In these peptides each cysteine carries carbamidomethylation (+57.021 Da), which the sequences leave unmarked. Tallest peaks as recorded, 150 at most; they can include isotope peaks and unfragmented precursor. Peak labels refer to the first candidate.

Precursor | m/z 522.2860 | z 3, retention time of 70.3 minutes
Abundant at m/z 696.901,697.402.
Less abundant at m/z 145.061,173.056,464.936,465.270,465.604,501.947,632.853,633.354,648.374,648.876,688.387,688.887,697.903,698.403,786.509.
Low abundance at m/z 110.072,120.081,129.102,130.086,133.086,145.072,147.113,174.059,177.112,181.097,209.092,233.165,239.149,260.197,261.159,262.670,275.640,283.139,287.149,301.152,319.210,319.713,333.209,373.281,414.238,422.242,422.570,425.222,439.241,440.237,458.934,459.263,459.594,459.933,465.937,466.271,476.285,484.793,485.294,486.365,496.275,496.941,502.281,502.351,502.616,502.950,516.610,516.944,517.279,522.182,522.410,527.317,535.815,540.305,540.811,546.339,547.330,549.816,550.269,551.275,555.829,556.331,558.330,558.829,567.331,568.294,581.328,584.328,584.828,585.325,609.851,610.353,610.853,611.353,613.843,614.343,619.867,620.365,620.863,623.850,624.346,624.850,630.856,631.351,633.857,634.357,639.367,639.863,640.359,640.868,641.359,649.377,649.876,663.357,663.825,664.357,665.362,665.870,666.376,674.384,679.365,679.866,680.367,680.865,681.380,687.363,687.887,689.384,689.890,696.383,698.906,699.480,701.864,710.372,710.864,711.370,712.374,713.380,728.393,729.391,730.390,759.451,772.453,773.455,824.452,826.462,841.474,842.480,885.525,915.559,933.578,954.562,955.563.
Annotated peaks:
m/z 696.901: y11^2
m/z 697.402: y11^2+i
m/z 464.936: y11^3
m/z 465.270: y11^3+i
m/z 697.903: y11^2+2i
m/z 648.374: y10^2
m/z 465.604: y11^3+2i
m/z 145.061: a1
m/z 173.056: b1
m/z 648.876: y10^2+i
m/z 688.387: y11-17^2
m/z 688.887: y11-17^2+i
m/z 698.403: y11^2+3i
m/z 233.165: int. LF-28
m/z 120.081: Imm-F
m/z 728.393: y5
m/z 649.377: y10^2+2i
m/z 129.102: y1-18
m/z 147.113: y1
m/z 639.863: y10-17^2
m/z 130.086: y1-17
m/z 465.937: y11^3+3i
m/z 689.384: y11-17^2+2i
m/z 640.359: y10-17^2+i
m/z 516.610: parent-17^3
m/z 619.867: y9^2
m/z 729.391: y5+i
m/z 841.474: y6
m/z 711.370: y5-17
m/z 649.876: y10^2+3i
m/z 261.159: int. LF
m/z 620.365: y9^2+i
m/z 516.944: parent-17^3+i
m/z 581.328: y4
m/z 712.374: y5-17+i
m/z 517.279: parent-17^3+2i
m/z 842.480: y6+i
m/z 954.562: y7
m/z 955.563: y7+i
m/z 713.380: y5-17+2i
m/z 620.863: y9^2+2i
m/z 556.331: y8^2+i
m/z 689.890: y11-17^2+3i
m/z 555.829: y8^2
m/z 439.241: int. PGQR
m/z 283.139: int. PGQ
m/z 425.222: y3
m/z 730.390: y5+2i
m/z 174.059: b1+i
m/z 824.452: y6-17
Shortlist:
  [Carbamyl]-EPGQRLLFRFMK (prob. 99%)
Modifications: carbamylation on the N-terminus
Mass error: +1.1 ppm
Share of listed intensity explained: 64%
Source protein: Transcription factor ETV6 (ETV6, P41212)
Organism: Homo sapiens
Stretches of unproven order: F10-M11

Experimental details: The analysed material came from Homo sapiens. Proteins were digested with trypsin. Ions fragmented via HCD.